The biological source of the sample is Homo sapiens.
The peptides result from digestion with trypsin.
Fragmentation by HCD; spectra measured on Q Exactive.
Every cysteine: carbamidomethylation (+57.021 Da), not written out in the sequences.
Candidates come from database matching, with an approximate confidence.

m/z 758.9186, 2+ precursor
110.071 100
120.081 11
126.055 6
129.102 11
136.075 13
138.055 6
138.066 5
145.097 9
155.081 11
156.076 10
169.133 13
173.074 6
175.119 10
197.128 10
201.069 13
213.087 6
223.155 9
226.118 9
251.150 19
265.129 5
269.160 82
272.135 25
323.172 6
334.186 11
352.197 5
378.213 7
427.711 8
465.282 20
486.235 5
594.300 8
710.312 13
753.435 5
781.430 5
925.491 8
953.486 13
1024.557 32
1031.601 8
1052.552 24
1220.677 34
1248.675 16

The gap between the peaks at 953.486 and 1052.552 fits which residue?
The residue mass of valine (V) is 99.068, which matches the gap of 99.066.

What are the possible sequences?
RDPPQYPVVPVHL
Estimated probability: 99%

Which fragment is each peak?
{"y(2)": 269.160, "y(4)": 465.282, "b(2)": 272.135, "b(5)": 594.300, "b(7)^2": 427.711, "b(8)": 953.486, "b(9)": 1052.552, "b(11)": 1248.675, "y(2)-18": 251.150, "a(8)": 925.491, "a(9)": 1024.557, "a(11)": 1220.677, "internal PV-28": 169.133, "internal PV": 197.128, "internal DP": 213.087, "internal PQ": 226.118, "internal PPQ": 323.172, "internal PVH": 334.186, "internal PPQY": 486.235, "Imm-H": 110.071, "Imm-Y": 136.075}

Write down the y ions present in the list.
y2 and y4.